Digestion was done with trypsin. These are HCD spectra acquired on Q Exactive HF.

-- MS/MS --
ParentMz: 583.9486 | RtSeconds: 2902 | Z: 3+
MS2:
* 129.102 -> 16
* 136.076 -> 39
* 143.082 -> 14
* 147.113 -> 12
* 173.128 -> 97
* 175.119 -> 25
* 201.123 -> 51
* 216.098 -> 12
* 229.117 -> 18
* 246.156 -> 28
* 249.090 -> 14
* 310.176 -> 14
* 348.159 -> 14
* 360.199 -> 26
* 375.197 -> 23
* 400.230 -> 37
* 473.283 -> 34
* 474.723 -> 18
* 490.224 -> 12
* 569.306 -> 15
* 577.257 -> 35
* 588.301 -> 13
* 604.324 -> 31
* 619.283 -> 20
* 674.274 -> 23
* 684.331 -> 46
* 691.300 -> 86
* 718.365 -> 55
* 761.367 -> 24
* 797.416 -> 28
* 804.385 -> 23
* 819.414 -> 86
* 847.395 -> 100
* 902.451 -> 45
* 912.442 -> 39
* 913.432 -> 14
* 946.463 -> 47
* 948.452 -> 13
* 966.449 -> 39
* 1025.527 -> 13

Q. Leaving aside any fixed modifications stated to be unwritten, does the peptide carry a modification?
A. No, nothing to report.

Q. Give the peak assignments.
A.
- 175.12: y1+
- 246.16: y2+
- 375.20: y3+
- 490.22: y4+
- 577.26: y5+
- 691.30: y6+
- 804.39: y7+
- 761.37: y13++
- 229.12: b2+
- 569.31: b5+
- 847.40: b7+
- 946.46: b8+
- 674.27: y6-NH3+
- 201.12: a2+
- 588.30: int(PYDVL)
- 136.08: imm Y

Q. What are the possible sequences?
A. VESRPYDVLNSDEAR
Probability: 0.98
Next best: none found
Looks chimeric with: SIM(+15.99)TNMLNAR/2 at m/z 583.79, with b3+ 348.16, y3+ 360.20, y4+ 473.28, y5+ 604.32, y6+ 718.37, y7+ 819.41, y8+ 966.45